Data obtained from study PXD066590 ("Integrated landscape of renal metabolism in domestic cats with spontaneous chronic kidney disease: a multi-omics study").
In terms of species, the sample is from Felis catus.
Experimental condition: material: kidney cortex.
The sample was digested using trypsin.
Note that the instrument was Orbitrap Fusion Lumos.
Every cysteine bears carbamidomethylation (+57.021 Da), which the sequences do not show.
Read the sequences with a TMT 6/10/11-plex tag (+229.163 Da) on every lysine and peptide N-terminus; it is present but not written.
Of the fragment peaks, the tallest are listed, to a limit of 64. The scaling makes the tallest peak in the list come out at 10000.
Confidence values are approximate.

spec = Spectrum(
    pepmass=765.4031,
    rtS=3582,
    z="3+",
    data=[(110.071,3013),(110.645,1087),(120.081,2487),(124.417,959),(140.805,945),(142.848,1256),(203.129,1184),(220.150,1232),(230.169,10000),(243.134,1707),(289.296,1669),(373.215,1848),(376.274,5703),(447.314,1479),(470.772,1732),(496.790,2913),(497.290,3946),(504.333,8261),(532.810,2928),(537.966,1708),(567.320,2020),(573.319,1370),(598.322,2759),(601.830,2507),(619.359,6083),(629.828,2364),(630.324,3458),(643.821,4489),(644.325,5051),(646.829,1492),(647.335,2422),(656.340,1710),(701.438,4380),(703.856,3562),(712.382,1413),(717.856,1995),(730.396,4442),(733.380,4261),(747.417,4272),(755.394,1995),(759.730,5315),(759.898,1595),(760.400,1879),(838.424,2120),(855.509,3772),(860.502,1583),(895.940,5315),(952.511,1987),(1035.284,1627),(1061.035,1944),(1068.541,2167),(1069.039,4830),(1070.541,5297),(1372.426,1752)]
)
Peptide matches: {"QEREPVGTCFLQDGAK isolated at M+1": "40%", "Q(deam)EREPVGTCFLQDGAK": "30%"}
Neutral mass: 2293.187 Da (M+1 peak)
Identified fragments under the best match:
120.081: imm(F)
230.169: cleaved tag
376.274: y1
447.314: y2
504.333: y3
619.359: y4
643.821: b9 2+
644.325: b9 2+ isotope
730.396: y5-NH3
747.417: y5
755.394: b4-NH3
860.502: y6